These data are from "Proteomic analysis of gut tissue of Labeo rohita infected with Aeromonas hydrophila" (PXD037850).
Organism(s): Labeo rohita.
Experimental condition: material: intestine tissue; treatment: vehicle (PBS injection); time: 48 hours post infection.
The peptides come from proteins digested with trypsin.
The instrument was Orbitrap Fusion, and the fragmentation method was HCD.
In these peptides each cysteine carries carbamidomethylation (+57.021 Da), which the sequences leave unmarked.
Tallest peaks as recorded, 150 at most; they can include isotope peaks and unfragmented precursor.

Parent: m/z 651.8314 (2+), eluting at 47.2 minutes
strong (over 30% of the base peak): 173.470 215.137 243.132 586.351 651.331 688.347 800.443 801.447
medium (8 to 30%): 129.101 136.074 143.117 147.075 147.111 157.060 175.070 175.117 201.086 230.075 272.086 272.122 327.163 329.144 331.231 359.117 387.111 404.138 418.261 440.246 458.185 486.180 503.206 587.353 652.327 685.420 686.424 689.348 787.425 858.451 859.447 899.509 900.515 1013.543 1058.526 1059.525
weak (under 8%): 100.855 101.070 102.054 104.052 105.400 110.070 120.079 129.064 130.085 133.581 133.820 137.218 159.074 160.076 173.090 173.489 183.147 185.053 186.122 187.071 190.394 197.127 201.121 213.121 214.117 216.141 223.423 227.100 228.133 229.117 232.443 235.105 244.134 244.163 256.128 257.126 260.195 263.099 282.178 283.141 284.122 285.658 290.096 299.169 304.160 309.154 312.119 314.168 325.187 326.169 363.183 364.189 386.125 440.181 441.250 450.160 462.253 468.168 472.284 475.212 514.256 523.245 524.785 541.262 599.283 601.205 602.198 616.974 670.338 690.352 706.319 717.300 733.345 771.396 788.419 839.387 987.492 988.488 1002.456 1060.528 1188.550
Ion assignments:
y1: 147.11
y2: 260.20
y3: 331.23
y4: 418.26
y6: 586.35
y7: 685.42
y8: 800.44
y9: 899.51
b2: 175.07
b3: 290.10
b4: 404.14
b5: 503.21
b7: 717.30
y1-H2O: 129.10
y1-NH3: 130.09
b2-H2O: 157.06
b3-H2O: 272.09
b4-H2O: 386.13
b4-NH3: 387.11
b5-NH3: 486.18
b6-NH3: 601.21
a2: 147.08
a5: 475.21
int. AS: 159.07
int. NV-CO: 186.12
int. VP: 197.13
int. NV: 214.12
int. DN: 230.08
int. PAS: 256.13
int. PASA: 327.16
int. DNV: 329.14
int. PASAL: 440.25
int. PASAL isotope: 441.25
y6 isotope: 587.35
y7 isotope: 686.42
y8 isotope: 801.45
y9 isotope: 900.52
Best match: SSDNVDVPASALK (prob. 99%)
Cleavages seen: 10 of 12
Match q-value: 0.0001
Residues whose order the peaks leave open: P8-A9
Probable second peptide in the scan: LEAEAVPEVSEK, charge 2, m/z 650.83; its peaks: b2 243.13, b3 314.17, y3 363.18, y4 462.25, y6 688.35, y8 858.45, y9 987.49, y10 1058.53